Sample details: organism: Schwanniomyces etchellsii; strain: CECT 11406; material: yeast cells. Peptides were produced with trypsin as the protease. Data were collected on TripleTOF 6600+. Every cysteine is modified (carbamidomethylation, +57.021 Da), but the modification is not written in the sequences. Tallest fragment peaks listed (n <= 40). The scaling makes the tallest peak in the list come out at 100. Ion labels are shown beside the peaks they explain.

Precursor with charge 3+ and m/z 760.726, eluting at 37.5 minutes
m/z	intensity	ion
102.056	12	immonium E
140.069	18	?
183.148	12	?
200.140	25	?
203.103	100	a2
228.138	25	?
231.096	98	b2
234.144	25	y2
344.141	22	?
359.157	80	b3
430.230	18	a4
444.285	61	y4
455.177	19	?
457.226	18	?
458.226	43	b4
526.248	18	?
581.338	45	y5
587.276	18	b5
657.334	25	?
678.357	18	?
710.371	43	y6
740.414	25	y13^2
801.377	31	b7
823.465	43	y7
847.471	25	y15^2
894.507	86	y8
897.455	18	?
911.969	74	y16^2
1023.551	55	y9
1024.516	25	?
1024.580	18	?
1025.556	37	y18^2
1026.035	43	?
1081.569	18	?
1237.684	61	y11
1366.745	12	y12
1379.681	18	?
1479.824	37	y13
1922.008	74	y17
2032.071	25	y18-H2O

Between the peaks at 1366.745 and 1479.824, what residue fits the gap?
The spacing of 113.079 matches leucine or isoleucine (L/I), whose residue mass is 113.084.

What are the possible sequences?
TEQVEDVLETIEAIEHPISK (very strong)